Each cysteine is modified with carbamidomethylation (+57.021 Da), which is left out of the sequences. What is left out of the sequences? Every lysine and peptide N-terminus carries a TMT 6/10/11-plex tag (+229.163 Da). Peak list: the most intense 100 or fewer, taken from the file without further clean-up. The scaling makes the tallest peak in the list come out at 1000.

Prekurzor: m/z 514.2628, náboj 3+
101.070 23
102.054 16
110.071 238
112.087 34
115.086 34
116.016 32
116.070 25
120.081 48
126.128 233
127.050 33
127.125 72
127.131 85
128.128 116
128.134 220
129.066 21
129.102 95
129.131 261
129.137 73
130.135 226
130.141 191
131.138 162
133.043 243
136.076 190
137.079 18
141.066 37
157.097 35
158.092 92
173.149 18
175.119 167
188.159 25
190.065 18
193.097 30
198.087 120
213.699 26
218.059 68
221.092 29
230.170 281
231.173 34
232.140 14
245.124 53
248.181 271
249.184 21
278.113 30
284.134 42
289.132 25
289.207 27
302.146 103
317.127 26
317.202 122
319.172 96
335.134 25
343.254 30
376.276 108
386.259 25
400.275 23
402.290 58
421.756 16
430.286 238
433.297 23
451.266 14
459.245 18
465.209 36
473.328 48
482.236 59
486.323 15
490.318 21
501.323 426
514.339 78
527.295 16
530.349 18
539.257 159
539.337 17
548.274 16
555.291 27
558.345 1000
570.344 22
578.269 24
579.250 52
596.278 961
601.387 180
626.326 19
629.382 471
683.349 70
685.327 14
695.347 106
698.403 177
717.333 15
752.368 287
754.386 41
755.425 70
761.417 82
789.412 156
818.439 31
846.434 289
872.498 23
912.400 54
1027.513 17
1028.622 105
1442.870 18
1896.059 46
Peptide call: SLAGACGVGGYGSR - very high, 99%
Modifications: only the fixed ones
Mass error: -0.1 ppm
Matched intensity: 80%
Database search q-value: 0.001
Organism: Homo sapiens
Observed mass: 1539.767 Da
Specificity: one end was not made by the enzyme
Labelled peaks: 101.07 int. AG-28; 112.09 imm R-17; 126.13 reporter; 127.13 reporter; 127.13 reporter; 128.13 reporter; 128.13 reporter; 129.07 int. AG; 129.10 int. GV-28; 129.13 reporter; 129.14 reporter; 130.14 reporter; 130.14 reporter; 131.14 reporter; 133.04 imm C(cam); 136.08 imm Y; 137.08 imm Y+i; 157.10 int. GV; 158.09 y(1)-17; 175.12 y(1); 190.07 int. CG-28; 193.10 int. GY-28; 218.06 int. CG; 221.09 int. GY; 230.17 whole tag; 231.17 whole tag+i; 245.12 y(2)-17; 278.11 int. GGY; 289.21 a(1); 302.15 y(3)-17; 317.13 int. CGV; 317.20 b(1); 319.17 y(3); 335.13 int. GGYG; 402.29 a(2); 430.29 b(2); 465.21 y(4)-17; 473.33 a(3); 482.24 y(4); 501.32 b(3); 530.35 a(4); 539.26 y(5); 558.35 b(4); 578.27 y(6)-18; 579.25 y(6)-17; 596.28 y(6); 601.39 a(5); 629.38 b(5); 695.35 y(7); 752.37 y(8); 761.42 a(6); 789.41 b(6); 818.44 a(7); 846.43 b(7); 912.40 y(9)

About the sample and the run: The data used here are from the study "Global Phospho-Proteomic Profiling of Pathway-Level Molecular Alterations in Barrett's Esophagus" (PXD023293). Taxonomy: Homo sapiens. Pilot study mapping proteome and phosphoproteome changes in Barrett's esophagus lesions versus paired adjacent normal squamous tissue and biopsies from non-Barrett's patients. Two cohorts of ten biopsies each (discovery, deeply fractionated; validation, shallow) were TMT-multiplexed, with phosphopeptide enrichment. Sample conditions: material: esophageal biopsy; multiplexed: Barrett's esophagus, paired adjacent normal and non-Barrett's control biopsies. Enzymatic digestion was performed using trypsin. Instrument: Q Exactive HF-X. Charge deconvolution was applied to those fragments whose charge was readable.